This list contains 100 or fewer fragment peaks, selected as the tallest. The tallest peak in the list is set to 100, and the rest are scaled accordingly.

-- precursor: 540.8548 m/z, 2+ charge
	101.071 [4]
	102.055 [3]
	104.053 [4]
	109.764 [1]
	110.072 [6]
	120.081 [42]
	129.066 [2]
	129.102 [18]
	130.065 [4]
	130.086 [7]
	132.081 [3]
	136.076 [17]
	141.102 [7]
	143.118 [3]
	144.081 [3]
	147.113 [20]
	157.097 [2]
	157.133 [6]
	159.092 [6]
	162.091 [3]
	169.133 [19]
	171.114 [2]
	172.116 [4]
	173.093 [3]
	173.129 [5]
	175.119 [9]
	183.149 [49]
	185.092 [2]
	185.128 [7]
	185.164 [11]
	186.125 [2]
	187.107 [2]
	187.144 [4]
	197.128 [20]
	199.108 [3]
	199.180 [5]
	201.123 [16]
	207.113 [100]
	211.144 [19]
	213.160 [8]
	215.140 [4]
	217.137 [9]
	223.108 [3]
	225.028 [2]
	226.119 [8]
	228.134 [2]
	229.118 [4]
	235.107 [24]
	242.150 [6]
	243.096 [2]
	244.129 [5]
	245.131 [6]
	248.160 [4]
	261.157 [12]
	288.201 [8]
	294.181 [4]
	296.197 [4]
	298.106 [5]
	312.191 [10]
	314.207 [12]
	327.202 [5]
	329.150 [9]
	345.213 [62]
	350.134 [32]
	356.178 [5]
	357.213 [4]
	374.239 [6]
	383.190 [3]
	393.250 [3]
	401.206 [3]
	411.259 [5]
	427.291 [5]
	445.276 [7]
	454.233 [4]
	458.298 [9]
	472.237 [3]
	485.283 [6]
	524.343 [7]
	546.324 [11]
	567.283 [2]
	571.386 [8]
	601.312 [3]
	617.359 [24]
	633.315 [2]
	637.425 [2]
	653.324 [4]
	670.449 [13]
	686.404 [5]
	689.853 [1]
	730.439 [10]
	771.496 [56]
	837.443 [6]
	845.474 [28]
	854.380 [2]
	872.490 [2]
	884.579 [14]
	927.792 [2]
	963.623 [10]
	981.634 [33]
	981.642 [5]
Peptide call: VPITVIIPTK [0.99]
Modified residues: none
Molecular formula: C52H93N11O13
Calculated mass: 1079.6954 Da
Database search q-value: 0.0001
From protein: Tripeptidyl-peptidase 2 (tpp2, R4GDQ0)
Residues: 630-639
Protein's organism: Danio rerio
Precursor neutral mass: 1079.695 Da
Order not shown by the fragments: none
Assigned peaks:
- 345.213: y3
- 771.496: y7
- 981.634: y9
- 147.113: y1
- 197.128: b2
- 169.133: a2
- 129.102: y1-H2O
- 884.579: y8
- 670.449: y6
- 314.207: int ITV
- 312.191: int PIT
- 963.623: y9-H2O
- 458.298: y4
- 571.386: y5
- 524.343: int PITVI
- 130.086: y1-NH3
- 427.291: int ITVI
- 327.202: y3-H2O
- 411.259: b4
- 294.181: int PIT-H2O
- 296.197: int ITV-H2O
- 248.160: y2
- 393.250: b4-H2O
- 637.425: int PITVII

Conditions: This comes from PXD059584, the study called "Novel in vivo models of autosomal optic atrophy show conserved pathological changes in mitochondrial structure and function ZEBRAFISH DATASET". Sample organism: Danio rerio. The sample: material: larval heads. Cleaved with trypsin. MS used: Q Exactive. Fragments with a clear isotope pattern were recalculated as singly charged ions.